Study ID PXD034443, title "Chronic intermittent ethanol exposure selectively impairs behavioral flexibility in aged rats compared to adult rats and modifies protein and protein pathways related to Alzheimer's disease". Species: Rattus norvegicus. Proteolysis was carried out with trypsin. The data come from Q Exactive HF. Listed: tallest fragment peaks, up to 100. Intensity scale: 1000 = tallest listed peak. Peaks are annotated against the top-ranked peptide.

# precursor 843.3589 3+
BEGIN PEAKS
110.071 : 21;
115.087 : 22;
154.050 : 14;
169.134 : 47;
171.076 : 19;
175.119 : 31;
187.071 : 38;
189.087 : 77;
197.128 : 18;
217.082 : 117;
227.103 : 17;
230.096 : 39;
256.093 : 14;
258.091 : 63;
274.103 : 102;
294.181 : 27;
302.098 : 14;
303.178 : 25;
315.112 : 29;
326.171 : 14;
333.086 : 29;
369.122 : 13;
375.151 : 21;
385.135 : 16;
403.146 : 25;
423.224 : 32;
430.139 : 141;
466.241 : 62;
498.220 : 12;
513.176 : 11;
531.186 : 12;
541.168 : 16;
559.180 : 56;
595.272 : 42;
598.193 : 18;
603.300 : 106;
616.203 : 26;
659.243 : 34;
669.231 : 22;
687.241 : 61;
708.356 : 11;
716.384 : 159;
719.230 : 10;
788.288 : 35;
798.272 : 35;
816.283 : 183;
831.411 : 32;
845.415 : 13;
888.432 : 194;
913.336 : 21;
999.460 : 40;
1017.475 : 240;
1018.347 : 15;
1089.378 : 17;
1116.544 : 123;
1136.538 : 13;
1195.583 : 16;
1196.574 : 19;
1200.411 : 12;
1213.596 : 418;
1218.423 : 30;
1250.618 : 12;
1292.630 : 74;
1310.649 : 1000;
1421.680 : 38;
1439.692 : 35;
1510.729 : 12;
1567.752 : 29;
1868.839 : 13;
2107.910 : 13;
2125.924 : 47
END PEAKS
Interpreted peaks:
* 175.119 = y1 +R
* 303.178 = y2 +Q
* 466.241 = y3 +Y
* 603.300 = y4 +H
* 716.384 = y5 +I
* 831.411 = y6 +D
* 888.432 = y7 +G
* 1017.475 = y8 +E
* 1116.544 = y9 +V
* 1213.596 = y10 +P
* 1310.649 = y11 +P
* 1439.692 = y12 +E
* 1510.729 = y13 +A
* 1567.752 = y14 +G
* 1868.839 = y17 +GDE
* 2125.924 = y19 +PC(cam)
* 217.082 = b2 +SE
* 274.103 = b3 +G
* 403.146 = b4 +E
* 1018.347 = b10
* 1089.378 = b11 +A
* 1218.423 = b12 +E
* 999.460 = y8-H2O
* 1195.583 = y10-H2O
* 1196.574 = y10-NH3
* 1292.630 = y11-H2O
* 1421.680 = y12-H2O
* 2107.910 = y19-H2O
* 256.093 = b3-H2O
* 385.135 = b4-H2O
* 1200.411 = b12-H2O
* 189.087 = a2
* 375.151 = a4
* 169.134 = int. PV-CO
* 187.071 = int. EG
* 197.128 = int. PV
* 227.103 = int. EP
* 230.096 = int. PC(cam)-CO
* 258.091 = int. PC(cam)
* 294.181 = int. PPV
* 302.098 = int. GDE
* 315.112 = int. PC(cam)G
* 326.171 = int. PVE
* 333.086 = int. C(cam)GD
* 423.224 = int. EPPV
* 430.139 = int. PC(cam)GD
* 498.220 = int. PVEGD
* 559.180 = int. PC(cam)GDE
* 595.272 = int. PPVEGD
* 616.203 = int. PC(cam)GDEG
* 110.071 = H immonium
Call: SEGEPC(cam)GDEGAEPPVEGDIHYQR [secure, 99%]
Molecular formula: C104H154N30O42S
Calculated monoisotopic mass: 2527.0558 Da
Intensity explained: 87%
Bonds covered: 18 of 22
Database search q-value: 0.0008
Source protein: Vesicular inhibitory amino acid transporter (Slc32a1, O35458)
Residues: 65-87
Organism: Rattus norvegicus
Observed mass: 2527.055 Da
Order not shown by the fragments: S1-E2, P5-C6, G7-E9